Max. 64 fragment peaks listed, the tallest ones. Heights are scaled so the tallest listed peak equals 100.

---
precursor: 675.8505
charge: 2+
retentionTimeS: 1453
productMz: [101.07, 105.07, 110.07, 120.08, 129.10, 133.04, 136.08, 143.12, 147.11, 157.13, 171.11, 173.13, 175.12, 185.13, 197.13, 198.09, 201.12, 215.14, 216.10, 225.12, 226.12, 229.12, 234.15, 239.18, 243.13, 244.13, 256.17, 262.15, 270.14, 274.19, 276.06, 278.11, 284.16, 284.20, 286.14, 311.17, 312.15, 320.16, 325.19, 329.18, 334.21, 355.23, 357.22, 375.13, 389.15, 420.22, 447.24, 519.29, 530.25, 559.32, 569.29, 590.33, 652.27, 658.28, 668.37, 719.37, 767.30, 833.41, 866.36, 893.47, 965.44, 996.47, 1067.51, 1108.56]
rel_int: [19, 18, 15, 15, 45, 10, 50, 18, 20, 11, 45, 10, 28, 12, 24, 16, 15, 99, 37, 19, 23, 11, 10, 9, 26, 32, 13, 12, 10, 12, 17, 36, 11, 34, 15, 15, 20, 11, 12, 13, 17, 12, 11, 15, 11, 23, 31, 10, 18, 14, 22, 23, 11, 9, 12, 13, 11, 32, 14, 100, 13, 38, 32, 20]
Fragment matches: 175.12 -> y_1+ +R, 420.22 -> y_4+ +STG, 519.29 -> y_5+ +V, 590.33 -> y_6+ +A, 719.37 -> y_7+ +E, 833.41 -> y_8+ +N, 996.47 -> y_9+ +Y, 1067.51 -> y_10+ +A, 171.11 -> b_2+ +VA, 284.20 -> b_3+ +L, 355.23 -> b_4+ +A, 143.12 -> a_2+, 256.17 -> int. ALA, 136.08 -> imm Y
Assignment: VALAYNEAVSTGR
Assignment confidence: 0.90
Modifications: none
Formula: C58H95N17O20
Monoisotopic mass: 1349.6939 Da
Precursor error: -5.5 ppm
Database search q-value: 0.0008
Neutral mass: 1349.686 Da
Order taken from the database: V1-A2, S10-G12

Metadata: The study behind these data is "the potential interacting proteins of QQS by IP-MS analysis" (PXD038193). Taxonomy: Arabidopsis thaliana. Experimental condition: material: anthers; time: flower stage 12-15; genotype: QQS overexpression (35S:QQS-GFP); extract: anti-GFP immunoprecipitation. Digestion enzyme: trypsin. Spectra were recorded on LTQ using HCD fragmentation.